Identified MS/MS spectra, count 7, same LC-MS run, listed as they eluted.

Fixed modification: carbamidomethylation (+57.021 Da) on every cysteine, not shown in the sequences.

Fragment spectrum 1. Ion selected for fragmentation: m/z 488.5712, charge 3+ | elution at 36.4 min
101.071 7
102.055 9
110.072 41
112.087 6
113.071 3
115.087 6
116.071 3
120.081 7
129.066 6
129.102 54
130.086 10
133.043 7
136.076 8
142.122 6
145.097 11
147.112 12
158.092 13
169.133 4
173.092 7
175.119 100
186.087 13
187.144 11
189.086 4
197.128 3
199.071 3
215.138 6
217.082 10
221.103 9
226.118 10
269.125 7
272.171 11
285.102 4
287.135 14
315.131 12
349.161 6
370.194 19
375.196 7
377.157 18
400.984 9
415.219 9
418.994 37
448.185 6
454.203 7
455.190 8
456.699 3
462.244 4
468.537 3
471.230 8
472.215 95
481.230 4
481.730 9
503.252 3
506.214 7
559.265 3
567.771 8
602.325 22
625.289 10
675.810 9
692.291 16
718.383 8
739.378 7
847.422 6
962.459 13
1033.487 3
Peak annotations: y1 at 175.119, y4 at 503.252, y6 at 718.383, y7 at 847.422, y8 at 962.459, y8^2 at 481.730, y9 at 1033.487, y10^2 at 567.771, y11^2 at 625.289, y12^2 at 675.810, b2 at 215.138, b9^2 at 481.230, y1-NH3 at 158.092, y7-H2O^2 at 415.219, y10-NH3^2 at 559.265, b2-H2O at 197.128, b9-H2O^2 at 472.215, a2 at 187.144, immonium E at 102.055, immonium R-NH3 at 112.087
Likeliest peptide: ITDTAN[+0.9840]ESKDNVR
Match confidence: high

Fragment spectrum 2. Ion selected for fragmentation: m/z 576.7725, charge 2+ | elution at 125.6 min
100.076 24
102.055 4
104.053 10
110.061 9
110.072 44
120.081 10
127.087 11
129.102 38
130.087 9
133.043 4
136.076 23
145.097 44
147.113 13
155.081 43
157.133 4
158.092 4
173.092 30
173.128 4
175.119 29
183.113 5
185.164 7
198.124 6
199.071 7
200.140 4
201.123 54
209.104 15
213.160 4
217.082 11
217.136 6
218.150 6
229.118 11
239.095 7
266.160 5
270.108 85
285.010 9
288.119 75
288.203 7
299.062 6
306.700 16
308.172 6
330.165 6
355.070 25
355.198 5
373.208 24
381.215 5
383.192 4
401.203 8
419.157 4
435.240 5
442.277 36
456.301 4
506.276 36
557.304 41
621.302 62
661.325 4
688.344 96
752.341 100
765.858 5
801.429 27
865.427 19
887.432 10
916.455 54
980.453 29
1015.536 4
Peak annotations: y1 at 175.119, y2 at 288.203, y3 at 435.240, y4 at 506.276, y5 at 621.302, y6 at 752.341, y7 at 865.427, y8 at 980.453, b2 at 173.092, b3 at 288.119, b4 at 401.203, y1-NH3 at 158.092, y4-CH4SO at 442.277, y5-CH4SO at 557.304, y6-CH4SO at 688.344, y7-CH4SO at 801.429, y8-CH4SO at 916.455, b2-H2O at 155.081, b3-H2O at 270.108, b4-H2O at 383.192, a2 at 145.097, a4 at 373.208, int(TD-H2O) at 199.071, int(DI-CO) at 201.123, int(TD) at 217.082, int(DI) at 229.118, int(TDI) at 330.165, immonium M at 104.053
Likeliest peptide: ATDIMDAM[+15.9949]LR
Match confidence: high

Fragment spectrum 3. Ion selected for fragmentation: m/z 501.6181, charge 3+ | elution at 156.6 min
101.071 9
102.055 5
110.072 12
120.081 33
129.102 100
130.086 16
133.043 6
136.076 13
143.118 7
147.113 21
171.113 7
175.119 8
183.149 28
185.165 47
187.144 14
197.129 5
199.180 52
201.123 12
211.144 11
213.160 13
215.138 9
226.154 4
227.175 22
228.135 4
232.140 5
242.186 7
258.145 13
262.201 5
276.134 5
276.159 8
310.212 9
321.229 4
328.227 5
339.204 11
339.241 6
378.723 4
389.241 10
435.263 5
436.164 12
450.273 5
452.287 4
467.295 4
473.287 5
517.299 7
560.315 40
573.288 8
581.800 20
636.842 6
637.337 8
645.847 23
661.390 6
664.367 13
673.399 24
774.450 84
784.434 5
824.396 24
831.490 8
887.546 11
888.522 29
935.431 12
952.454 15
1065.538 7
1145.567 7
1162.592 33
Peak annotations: y1 at 147.113, y2 at 276.159, y3 at 389.241, y4 at 517.299, y5 at 664.367, y6 at 824.396, y7 at 952.454, y8 at 1065.538, y9 at 1162.592, y9^2 at 581.800, y10^2 at 645.847, b2 at 213.160, y1-H2O at 129.102, y1-NH3 at 130.086, y2-H2O at 258.145, y7-NH3 at 935.431, y9-NH3 at 1145.567, y9-NH3^2 at 573.288, y10-H2O^2 at 636.842, y10-NH3^2 at 637.337, b4-NH3^2 at 211.144, a2 at 185.165, int(PIQ) at 339.204, int(LKP) at 339.241, int(QCF) at 436.164, int(KPIQ) at 467.295, immonium Q at 101.071, immonium E at 102.055, immonium F at 120.081, immonium C(cam) at 133.043
Likeliest peptide: VLKPIQCFQLEK
Match confidence: high

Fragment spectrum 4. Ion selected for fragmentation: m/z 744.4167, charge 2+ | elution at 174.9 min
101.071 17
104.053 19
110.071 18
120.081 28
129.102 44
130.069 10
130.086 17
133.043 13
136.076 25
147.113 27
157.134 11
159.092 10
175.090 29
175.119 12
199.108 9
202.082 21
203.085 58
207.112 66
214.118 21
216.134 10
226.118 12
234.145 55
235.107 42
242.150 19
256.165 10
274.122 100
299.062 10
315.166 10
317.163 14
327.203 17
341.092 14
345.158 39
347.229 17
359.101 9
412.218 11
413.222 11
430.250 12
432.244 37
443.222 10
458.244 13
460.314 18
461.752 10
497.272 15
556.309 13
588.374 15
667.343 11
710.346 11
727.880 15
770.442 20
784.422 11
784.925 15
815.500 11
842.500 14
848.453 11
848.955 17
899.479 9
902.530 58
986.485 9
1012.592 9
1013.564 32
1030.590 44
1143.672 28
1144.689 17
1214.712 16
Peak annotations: y1 at 147.113, y2 at 234.145, y3 at 347.229, y4 at 460.314, y5 at 588.374, y7 at 815.500, y8 at 902.530, y9 at 1030.590, y10 at 1143.672, y11 at 1214.712, b2 at 203.085, b3 at 274.122, b4 at 345.158, b5 at 458.244, y1-H2O at 129.102, y1-NH3 at 130.086, y2-H2O at 216.134, y9-NH3 at 1013.564, a2 at 175.090, a4 at 317.163, a5 at 430.250, int(SN) at 202.082, int(AAA) at 214.118, int(LQ) at 242.150, int(AAL) at 256.165, int(SNI) at 315.166, int(AAAL) at 327.203, int(LQSN) at 443.222, immonium Q at 101.071, immonium M at 104.053
Likeliest peptide: MAAALQSNIQLISK
Match confidence: high

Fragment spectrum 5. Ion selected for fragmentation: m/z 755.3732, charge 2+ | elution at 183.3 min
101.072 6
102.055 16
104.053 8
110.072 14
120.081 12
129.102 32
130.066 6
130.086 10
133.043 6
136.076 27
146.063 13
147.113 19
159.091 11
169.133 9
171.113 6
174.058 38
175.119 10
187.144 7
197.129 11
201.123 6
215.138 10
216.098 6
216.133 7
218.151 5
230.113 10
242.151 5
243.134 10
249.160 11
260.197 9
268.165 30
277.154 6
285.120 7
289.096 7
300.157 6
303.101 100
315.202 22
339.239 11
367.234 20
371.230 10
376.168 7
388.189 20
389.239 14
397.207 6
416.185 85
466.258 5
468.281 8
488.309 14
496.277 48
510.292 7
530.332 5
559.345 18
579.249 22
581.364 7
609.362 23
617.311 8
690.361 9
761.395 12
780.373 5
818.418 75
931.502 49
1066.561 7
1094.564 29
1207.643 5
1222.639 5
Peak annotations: y1 at 147.113, y2 at 218.151, y3 at 315.202, y5 at 530.332, y6 at 690.361, y7 at 761.395, y8 at 818.418, y9 at 931.502, y9^2 at 466.258, y10 at 1094.564, y11 at 1207.643, b1 at 174.058, b2 at 303.101, b3 at 416.185, b4 at 579.249, y1-H2O at 129.102, y1-NH3 at 130.086, y2-NH3 at 201.123, a1 at 146.063, a3 at 388.189, int(LG) at 171.113, int(EL-CO) at 215.138, int(SK) at 216.133, int(LGA) at 242.151, int(EL) at 243.134, int(LY-CO) at 249.160, int(LY) at 277.154, int(GAC) at 289.096, immonium E at 102.055, immonium M at 104.053, immonium C(cam) at 133.043, immonium Y at 136.076
Likeliest peptide: [+42.0106]-MELYLGACSKPAK
Match confidence: high

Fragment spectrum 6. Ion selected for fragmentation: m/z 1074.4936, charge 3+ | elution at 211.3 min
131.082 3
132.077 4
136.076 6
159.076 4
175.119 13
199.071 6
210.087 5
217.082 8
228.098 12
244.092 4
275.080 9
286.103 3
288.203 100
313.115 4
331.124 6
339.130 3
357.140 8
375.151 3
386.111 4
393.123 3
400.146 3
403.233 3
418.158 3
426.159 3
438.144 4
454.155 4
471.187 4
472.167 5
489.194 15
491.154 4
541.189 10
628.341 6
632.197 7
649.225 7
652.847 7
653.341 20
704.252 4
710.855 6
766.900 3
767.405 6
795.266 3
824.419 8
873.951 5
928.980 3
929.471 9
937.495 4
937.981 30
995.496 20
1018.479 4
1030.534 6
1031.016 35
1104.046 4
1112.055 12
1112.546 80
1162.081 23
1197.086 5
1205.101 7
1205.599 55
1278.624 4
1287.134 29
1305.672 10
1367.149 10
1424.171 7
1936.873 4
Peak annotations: y1 at 175.119, y2 at 288.203, y3 at 403.233, y5 at 628.341, y10 at 1305.672, y10^2 at 653.341, y11^2 at 710.855, y12^2 at 767.405, y13^2 at 824.419, y14^2 at 873.951, y15^2 at 937.981, y16^2 at 995.496, y17^2 at 1031.016, y18^2 at 1112.546, y19^2 at 1162.081, y20^2 at 1205.599, y21^2 at 1287.134, y22^2 at 1367.149, y23^2 at 1424.171, b2 at 159.076, b4 at 375.151, b5 at 489.194, b6 at 649.225, y15-H2O^2 at 928.980, y15-NH3^2 at 929.471, y20-NH3^2 at 1197.086, y21-NH3^2 at 1278.624, b3-H2O at 228.098, b4-H2O at 357.140, b5-H2O at 471.187, b5-NH3 at 472.167, b6-NH3 at 632.197, b7-NH3 at 795.266, a2 at 131.082, int(SE-H2O) at 199.071, int(SE) at 217.082, int(EN) at 244.092, int(NC) at 275.080, int(SEN-H2O) at 313.115, int(SEN) at 331.124, int(SSEN) at 418.158, int(NCY) at 438.144, int(SENC) at 491.154, immonium Y at 136.076
Likeliest peptide: ASSENCYSVYADQVNIDYLMNRPQN[+0.9840]LR
Match confidence: high

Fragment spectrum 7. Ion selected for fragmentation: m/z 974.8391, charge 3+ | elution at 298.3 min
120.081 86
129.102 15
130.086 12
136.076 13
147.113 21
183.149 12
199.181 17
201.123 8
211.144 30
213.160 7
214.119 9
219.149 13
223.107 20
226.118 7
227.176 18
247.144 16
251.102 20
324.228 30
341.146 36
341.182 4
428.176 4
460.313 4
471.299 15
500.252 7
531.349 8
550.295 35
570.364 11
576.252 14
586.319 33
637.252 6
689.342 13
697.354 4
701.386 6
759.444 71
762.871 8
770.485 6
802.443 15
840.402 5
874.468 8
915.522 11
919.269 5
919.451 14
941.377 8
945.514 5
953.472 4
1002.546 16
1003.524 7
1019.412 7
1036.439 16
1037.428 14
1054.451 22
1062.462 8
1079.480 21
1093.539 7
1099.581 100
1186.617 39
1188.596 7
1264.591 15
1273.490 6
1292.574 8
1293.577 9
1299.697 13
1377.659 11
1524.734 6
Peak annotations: y1 at 147.113, y4 at 460.313, y5 at 531.349, y7 at 759.444, y8 at 874.468, y9 at 945.514, y11 at 1099.581, y11^2 at 550.295, y12 at 1186.617, y13 at 1299.697, b2 at 251.102, b8 at 941.377, b9 at 1054.451, b11 at 1264.591, b12 at 1377.659, b13 at 1524.734, y1-H2O at 129.102, y1-NH3 at 130.086, b9-H2O at 1036.439, b9-NH3 at 1037.428, a2 at 223.107, int(IP-CO) at 183.149, int(LI-CO) at 199.181, int(LS) at 201.123, int(IP) at 211.144, int(VL) at 213.160, int(FV-CO) at 219.149, int(PGA) at 226.118, int(LI) at 227.176, int(FV) at 247.144, int(IPL) at 324.228, int(PGAD) at 341.146, int(PLIF) at 471.299, int(PMASL) at 500.252, int(PLIFV) at 570.364, immonium F at 120.081, immonium Y at 136.076
Likeliest peptide: SYLDSNCTIPLIFVLSPGADPMASLLK
Match confidence: high

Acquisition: Organism: Homo sapiens. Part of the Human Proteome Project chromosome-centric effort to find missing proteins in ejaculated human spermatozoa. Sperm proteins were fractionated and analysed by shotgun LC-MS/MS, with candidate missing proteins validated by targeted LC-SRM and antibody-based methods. Recorded for this sample: material: ejaculated spermatozoa. Protease used: trypsin. Ions fragmented via HCD.